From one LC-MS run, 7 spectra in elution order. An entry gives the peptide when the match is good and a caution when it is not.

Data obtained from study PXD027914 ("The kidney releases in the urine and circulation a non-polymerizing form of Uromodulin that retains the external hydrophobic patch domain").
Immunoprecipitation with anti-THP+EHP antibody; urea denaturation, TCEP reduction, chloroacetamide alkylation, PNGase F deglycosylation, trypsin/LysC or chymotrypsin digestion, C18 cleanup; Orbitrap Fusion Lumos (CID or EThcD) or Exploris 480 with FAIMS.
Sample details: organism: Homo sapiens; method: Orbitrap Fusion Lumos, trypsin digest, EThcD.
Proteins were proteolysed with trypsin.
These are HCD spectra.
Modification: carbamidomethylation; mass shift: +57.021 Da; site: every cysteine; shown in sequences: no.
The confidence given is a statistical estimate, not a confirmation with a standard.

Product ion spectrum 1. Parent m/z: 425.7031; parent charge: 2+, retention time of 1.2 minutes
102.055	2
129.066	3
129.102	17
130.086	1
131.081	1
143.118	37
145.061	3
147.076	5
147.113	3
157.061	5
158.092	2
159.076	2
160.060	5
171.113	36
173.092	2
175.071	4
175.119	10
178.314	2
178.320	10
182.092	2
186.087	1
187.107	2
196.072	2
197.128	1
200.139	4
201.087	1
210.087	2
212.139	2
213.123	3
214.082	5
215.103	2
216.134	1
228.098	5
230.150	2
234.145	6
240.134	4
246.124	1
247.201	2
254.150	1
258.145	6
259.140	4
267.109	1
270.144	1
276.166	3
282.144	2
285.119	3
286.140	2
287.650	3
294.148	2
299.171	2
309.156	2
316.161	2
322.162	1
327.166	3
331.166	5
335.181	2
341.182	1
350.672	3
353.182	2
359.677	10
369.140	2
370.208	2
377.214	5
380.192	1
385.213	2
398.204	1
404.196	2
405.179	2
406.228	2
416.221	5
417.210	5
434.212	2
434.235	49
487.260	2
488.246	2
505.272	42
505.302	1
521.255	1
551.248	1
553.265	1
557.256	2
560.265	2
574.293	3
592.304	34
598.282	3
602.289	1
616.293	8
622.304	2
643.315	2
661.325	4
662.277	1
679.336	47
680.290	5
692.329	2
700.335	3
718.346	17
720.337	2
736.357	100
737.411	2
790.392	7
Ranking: {"GIEEQM[Oxidation]K": 0.70, "GLEEQM[Oxidation]K": 0.20}
These differ only by I and L, which have the same mass.
Observed mass: 849.392 Da
Peak identities, assuming the first:
147.11 → y1+
294.15 → y2+
551.25 → y4+
680.29 → y5+
171.11 → b2+
557.26 → b5+
129.10 → y1-H2O+
130.09 → y1-NH3+
230.15 → y2-CH4SO+
404.20 → y3-H2O+
405.18 → y3-NH3+
616.29 → y5-CH4SO+
662.28 → y5-H2O+
282.14 → b3-H2O+
143.12 → a2+
102.06 → imm E

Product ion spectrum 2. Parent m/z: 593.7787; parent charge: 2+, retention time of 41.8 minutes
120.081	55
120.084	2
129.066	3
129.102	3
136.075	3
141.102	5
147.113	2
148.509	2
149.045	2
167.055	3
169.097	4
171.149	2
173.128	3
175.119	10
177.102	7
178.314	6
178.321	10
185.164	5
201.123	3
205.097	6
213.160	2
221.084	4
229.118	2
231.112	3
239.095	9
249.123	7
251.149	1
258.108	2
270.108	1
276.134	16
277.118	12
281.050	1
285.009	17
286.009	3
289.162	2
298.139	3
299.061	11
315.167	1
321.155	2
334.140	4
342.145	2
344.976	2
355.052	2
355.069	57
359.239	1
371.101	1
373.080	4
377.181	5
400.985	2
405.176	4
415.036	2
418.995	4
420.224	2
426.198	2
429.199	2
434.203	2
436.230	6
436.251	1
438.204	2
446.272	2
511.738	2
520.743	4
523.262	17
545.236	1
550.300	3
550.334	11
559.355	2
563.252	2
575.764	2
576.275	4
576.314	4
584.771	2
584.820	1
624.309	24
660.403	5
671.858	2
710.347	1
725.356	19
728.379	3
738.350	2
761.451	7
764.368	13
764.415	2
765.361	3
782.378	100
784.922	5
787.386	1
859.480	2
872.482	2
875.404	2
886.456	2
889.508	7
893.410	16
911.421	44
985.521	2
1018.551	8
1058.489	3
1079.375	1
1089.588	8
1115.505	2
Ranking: {"AGFEGTTSFNR": 0.99}
Modifications: none | Chemical formula: C51H75N15O18 | Precursor error: +1.2 ppm | Intensity explained: 56% | Backbone bonds with an ion: 10 of 10 | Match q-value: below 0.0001 | Observed mass: 1185.543 Da
Peak identities:
175.12 → y1+
289.16 → y2+
436.23 → y3+
523.26 → y4+
624.31 → y5+
725.36 → y6+
782.38 → y7+
911.42 → y8+
1058.49 → y9+
1115.51 → y10+
129.07 → b2+
276.13 → b3+
405.18 → b4+
764.37 → y7-H2O+
893.41 → y8-H2O+
520.74 → y9-H2O++
545.24 → b6-H2O+
377.18 → a4+
584.77 → precursor-H2O++
177.10 → internal GF-CO
205.10 → internal GF
249.12 → internal FE-CO
277.12 → internal FE
334.14 → internal GFE
120.08 → imm F

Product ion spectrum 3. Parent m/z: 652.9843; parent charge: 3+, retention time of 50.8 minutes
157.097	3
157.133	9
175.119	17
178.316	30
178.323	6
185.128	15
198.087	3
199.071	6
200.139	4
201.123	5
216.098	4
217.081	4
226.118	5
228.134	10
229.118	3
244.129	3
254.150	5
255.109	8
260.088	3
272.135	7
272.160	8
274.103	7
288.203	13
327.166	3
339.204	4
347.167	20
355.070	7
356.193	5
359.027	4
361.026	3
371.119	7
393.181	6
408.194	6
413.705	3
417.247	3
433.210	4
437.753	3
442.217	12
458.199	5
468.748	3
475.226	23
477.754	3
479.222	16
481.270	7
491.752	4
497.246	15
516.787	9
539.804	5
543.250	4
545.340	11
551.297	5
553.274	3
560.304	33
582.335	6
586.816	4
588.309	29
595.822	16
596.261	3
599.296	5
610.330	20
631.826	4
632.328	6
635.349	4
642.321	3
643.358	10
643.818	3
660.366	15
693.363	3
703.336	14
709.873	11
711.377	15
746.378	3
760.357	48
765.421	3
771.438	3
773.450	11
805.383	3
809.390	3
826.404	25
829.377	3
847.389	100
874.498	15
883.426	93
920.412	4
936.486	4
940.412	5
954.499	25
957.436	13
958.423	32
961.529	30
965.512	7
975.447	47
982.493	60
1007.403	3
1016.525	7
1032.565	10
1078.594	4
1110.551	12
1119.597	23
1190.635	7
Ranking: {"DRPQLTDGVQSGDLQGDR": 0.99}
Modifications: none | Chemical formula: C78H129N27O32 | Precursor error: +0.7 ppm | Intensity explained: 63% | Backbone bonds with an ion: 14 of 17 | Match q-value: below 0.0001 | Observed mass: 1955.931 Da
Peak identities:
175.12 → y1+
347.17 → y3+
475.23 → y4+
588.31 → y5+
703.34 → y6+
760.36 → y7+
847.39 → y8+
975.45 → y9+
272.14 → b2+
497.25 → b4+
610.33 → b5+
711.38 → b6+
356.19 → b6++
826.40 → b7+
413.71 → b7++
883.43 → b8+
442.22 → b8++
982.49 → b9+
491.75 → b9++
1110.55 → b10+
599.30 → b11++
458.20 → y4-NH3+
829.38 → y8-H2O+
957.44 → y9-H2O+
958.42 → y9-NH3+
479.22 → y9-H2O++
255.11 → b2-NH3+
693.36 → b6-H2O+
433.21 → b8-H2O++
582.34 → a5+
954.50 → a9+
157.10 → internal GV
198.09 → internal QS-H2O
199.07 → internal TD-H2O
200.14 → internal VQ-CO
201.12 → internal DL-CO
216.10 → internal QS
217.08 → internal TD
226.12 → internal PQ
228.13 → internal VQ
229.12 → internal DL
260.09 → internal SGD
274.10 → internal TDG
339.20 → internal PQL

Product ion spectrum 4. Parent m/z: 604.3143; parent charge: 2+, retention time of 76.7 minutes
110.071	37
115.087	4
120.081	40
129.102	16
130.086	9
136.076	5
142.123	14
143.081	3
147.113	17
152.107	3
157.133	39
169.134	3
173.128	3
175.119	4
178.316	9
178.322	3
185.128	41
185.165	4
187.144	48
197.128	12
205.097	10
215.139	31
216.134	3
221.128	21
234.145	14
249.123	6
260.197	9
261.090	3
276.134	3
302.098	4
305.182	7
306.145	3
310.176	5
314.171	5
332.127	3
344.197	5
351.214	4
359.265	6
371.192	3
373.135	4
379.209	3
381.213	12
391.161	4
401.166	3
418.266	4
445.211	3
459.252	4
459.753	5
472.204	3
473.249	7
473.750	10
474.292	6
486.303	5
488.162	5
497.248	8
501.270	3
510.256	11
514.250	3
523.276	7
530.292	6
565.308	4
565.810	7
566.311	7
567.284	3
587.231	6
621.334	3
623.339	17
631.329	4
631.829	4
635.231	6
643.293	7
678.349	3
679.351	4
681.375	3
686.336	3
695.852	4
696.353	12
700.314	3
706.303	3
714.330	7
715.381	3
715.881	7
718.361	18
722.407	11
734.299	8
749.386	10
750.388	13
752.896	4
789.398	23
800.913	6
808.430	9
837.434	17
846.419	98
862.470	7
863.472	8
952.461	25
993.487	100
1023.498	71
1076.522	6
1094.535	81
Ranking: {"IAADDVLEAYK": 0.99}
Modifications: none | Chemical formula: C54H86N12O19 | Precursor error: +0.7 ppm | Intensity explained: 33% | Backbone bonds with an ion: 10 of 10 | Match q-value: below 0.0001 | Observed mass: 1206.614 Da
Peak identities:
147.11 → y1+
310.18 → y2+
381.21 → y3+
510.26 → y4+
623.34 → y5+
722.41 → y6+
837.43 → y7+
952.46 → y8+
1023.50 → y9+
1094.54 → y10+
185.13 → b2+
371.19 → b4+
129.10 → y1-H2O+
130.09 → y1-NH3+
1076.52 → y10-H2O+
157.13 → a2+
302.10 → internal ADD
314.17 → internal LEA
373.14 → internal AADD
401.17 → internal ADDV
136.08 → imm Y

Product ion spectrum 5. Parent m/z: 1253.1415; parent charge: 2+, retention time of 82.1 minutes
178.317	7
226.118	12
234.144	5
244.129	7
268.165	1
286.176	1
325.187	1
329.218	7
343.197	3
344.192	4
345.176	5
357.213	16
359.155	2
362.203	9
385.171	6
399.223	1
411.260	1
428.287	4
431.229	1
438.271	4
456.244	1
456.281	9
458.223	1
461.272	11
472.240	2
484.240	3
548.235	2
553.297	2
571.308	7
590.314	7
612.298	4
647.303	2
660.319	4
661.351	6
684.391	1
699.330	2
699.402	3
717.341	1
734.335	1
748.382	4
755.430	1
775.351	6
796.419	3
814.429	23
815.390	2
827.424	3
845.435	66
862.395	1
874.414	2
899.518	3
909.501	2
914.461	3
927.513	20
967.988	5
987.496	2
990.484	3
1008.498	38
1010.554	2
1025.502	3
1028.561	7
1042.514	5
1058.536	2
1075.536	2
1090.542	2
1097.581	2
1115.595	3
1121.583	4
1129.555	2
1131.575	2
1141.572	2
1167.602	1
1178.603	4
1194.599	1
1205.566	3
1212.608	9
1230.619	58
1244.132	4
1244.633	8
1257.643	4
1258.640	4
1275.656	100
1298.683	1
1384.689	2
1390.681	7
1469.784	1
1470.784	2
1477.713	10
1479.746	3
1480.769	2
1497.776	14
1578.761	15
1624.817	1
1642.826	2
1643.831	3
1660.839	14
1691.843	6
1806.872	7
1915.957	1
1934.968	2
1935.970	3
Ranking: {"ATALVDKDITSDPGIYPSAEVQSK": 0.99}
Modifications: none | Chemical formula: C109H177N27O40 | Precursor error: +1.5 ppm | Intensity explained: 90% | Backbone bonds with an ion: 20 of 23 | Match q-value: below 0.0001 | Observed mass: 2504.268 Da
Peak identities:
234.14 → y2+
362.20 → y3+
461.27 → y4+
590.31 → y5+
661.35 → y6+
748.38 → y7+
845.44 → y8+
1008.50 → y9+
1121.58 → y10+
1178.60 → y11+
1275.66 → y12+
1390.68 → y13+
1477.71 → y14+
1578.76 → y15+
1691.84 → y16+
1806.87 → y17+
1934.97 → y18+
967.99 → y18++
1025.50 → y19++
1131.58 → y21++
244.13 → b3+
357.21 → b4+
456.28 → b5+
571.31 → b6+
699.40 → b7+
814.43 → b8+
927.51 → b9+
1028.56 → b10+
1115.60 → b11+
1230.62 → b12+
1384.69 → b14+
1497.78 → b15+
1660.84 → b16+
1915.96 → b19+
344.19 → y3-H2O+
345.18 → y3-NH3+
827.42 → y8-H2O+
990.48 → y9-H2O+
1257.64 → y12-H2O+
1258.64 → y12-NH3+
226.12 → b3-H2O+
438.27 → b5-H2O+
553.30 → b6-H2O+
796.42 → b8-H2O+
909.50 → b9-H2O+
1010.55 → b10-H2O+
1097.58 → b11-H2O+
1212.61 → b12-H2O+
1642.83 → b16-H2O+
914.46 → b18-NH3++
329.22 → a4+
428.29 → a5+
899.52 → a9+
1469.78 → a15+
1244.13 → precursor-H2O++
1244.63 → precursor-NH3++
268.17 → internal PGI
286.18 → internal TAL
343.20 → internal VDK
359.16 → internal DKD
385.17 → internal PSAE
399.22 → internal ALVD
431.23 → internal PGIY
458.22 → internal VDKD
472.24 → internal DKDI
484.24 → internal PSAEV
612.30 → internal PSAEVQ
1470.78 → a15+ isotope
1643.83 → b16-H2O+ isotope
1935.97 → y18+ isotope

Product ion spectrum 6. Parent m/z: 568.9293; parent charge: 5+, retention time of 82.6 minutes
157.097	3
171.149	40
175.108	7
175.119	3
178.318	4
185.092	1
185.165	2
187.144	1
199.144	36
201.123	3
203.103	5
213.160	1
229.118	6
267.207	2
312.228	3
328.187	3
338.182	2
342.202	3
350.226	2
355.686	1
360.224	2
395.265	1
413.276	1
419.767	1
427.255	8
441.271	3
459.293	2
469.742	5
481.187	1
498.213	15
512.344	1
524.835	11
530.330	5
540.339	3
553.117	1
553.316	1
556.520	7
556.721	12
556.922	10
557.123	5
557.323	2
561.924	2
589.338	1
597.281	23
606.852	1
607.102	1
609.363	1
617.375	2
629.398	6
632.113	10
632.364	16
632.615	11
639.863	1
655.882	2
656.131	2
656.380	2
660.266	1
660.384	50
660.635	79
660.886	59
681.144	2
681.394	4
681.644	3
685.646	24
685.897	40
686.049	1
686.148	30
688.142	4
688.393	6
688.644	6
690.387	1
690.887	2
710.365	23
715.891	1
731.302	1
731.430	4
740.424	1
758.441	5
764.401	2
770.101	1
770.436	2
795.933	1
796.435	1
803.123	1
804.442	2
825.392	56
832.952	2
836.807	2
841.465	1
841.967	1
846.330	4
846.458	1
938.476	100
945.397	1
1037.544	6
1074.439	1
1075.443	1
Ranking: {"TTLTVIRPRPEDVEGQPILRPLPSR": 0.90}
Modifications: none | Chemical formula: C125H214N38O37 | Precursor error: +2.4 ppm | Intensity explained: 5% | Backbone bonds with an ion: 8 of 24 | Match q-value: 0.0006 | Observed mass: 2839.610 Da
Peak identities:
175.12 → y1+
419.77 → y7++
524.84 → y9++
350.23 → y9+++
617.38 → y11++
731.43 → y13++
686.05 → y18+++
203.10 → b2+
690.39 → b12++
804.44 → b14++
832.95 → b15++
185.09 → b2-H2O+
795.93 → b14-NH3++
175.11 → a2+
690.89 → b12++ isotope
796.44 → b14-NH3++ isotope

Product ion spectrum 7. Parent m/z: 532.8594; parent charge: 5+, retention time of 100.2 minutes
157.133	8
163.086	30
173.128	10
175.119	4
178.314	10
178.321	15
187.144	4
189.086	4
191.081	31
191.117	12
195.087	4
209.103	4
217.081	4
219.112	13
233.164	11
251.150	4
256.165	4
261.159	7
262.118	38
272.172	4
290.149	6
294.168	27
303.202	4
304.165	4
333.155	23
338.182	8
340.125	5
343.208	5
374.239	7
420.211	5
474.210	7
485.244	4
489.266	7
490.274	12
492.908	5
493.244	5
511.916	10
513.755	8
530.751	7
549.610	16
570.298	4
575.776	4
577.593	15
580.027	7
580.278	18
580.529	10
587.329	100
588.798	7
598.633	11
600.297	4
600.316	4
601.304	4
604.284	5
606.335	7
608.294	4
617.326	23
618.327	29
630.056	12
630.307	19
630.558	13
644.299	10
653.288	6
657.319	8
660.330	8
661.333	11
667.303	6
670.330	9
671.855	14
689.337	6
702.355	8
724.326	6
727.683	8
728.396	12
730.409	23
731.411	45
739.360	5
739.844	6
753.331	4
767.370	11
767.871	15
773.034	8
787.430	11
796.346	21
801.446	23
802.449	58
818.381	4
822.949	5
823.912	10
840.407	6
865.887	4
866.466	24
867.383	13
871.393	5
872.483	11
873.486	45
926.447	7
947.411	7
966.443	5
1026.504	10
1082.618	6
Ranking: {"[Acetyl]-TSLHADEAFLGHYHLSHDPFAPR": 0.99}
Modifications: acetylation on the N-terminus | Chemical formula: C121H170N34O35 | Precursor error: +1.4 ppm | Intensity explained: 28% | Backbone bonds with an ion: 17 of 22 | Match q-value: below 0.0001 | Observed mass: 2659.261 Da
Peak identities:
175.12 → y1+
272.17 → y2+
343.21 → y3+
490.27 → y4+
587.33 → y5+
294.17 → y5++
702.36 → y6+
420.21 → y7++
926.45 → y8+
588.80 → y10++
670.33 → y11++
492.91 → y12+++
767.37 → y13++
511.92 → y13+++
823.91 → y14++
549.61 → y14+++
598.63 → y15+++
773.03 → y20+++
667.30 → b6+
796.35 → b7+
867.38 → b8+
570.30 → y5-NH3+
338.18 → internal SLH
340.13 → internal SHD
493.24 → y12+++ isotope
767.87 → y13++ isotope